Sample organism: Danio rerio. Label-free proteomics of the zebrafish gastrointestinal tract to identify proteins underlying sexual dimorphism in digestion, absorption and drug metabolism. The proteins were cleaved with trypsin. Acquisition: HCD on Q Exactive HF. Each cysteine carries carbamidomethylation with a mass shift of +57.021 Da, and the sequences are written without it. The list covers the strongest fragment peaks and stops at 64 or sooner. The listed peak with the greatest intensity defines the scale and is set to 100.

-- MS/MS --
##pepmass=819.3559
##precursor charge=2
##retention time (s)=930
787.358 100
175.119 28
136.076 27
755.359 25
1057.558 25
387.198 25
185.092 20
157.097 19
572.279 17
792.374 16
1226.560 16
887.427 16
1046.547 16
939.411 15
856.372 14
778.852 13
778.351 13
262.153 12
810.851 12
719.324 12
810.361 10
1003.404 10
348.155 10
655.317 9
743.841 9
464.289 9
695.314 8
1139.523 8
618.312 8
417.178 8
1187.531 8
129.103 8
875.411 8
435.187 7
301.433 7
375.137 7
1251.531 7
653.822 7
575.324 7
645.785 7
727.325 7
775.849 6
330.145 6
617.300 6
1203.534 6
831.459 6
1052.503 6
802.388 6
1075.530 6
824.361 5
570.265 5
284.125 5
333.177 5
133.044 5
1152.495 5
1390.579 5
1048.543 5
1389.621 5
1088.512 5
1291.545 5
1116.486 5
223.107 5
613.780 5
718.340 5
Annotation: 136.076: immonium Y; 157.097: a2+; 175.119: y1+; 185.092: b2+; 330.145: b3-H2O+; 348.155: b3+; 387.198: y3+; 417.178: b4-H2O+; 435.187: b4+; 572.279: y5+; 613.780: y11-CH4SO++; 617.300: b6-H2O+; 645.785: y11++; 655.317: y6-CH4SO+; 695.314: y12-CH4SO++; 718.340: b7-CH4SO+; 719.324: y6+; 727.325: y12++; 743.841: y13-CH4SO++; 775.849: y13++; 787.358: precursor-CH4SO++; 792.374: y7-CH4SO+; 810.361: precursor-H2O++; 810.851: precursor-NH3++; 856.372: y7+; 939.411: y8-CH4SO+; 1003.404: y8+; 1116.486: y9+; 1139.523: y10-CH4SO+; 1203.534: y10+; 1226.560: y11-CH4SO+; 1251.531: b11+; 1389.621: y12-CH4SO+
Ranked matches:
1. SPYSSLM(ox)HM(ox)GQPDR | almost certain, 99%
Molecular formula: C67H104N20O24S2
Precursor mass error: -0.1 ppm
Explained intensity: 63%
Bond coverage: 11 of 13
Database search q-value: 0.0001
From protein: Phospholipase B-like (plbd2, A2RV19)
Position in protein: 525-538
Organism: Danio rerio
Measured neutral mass: 1636.697 Da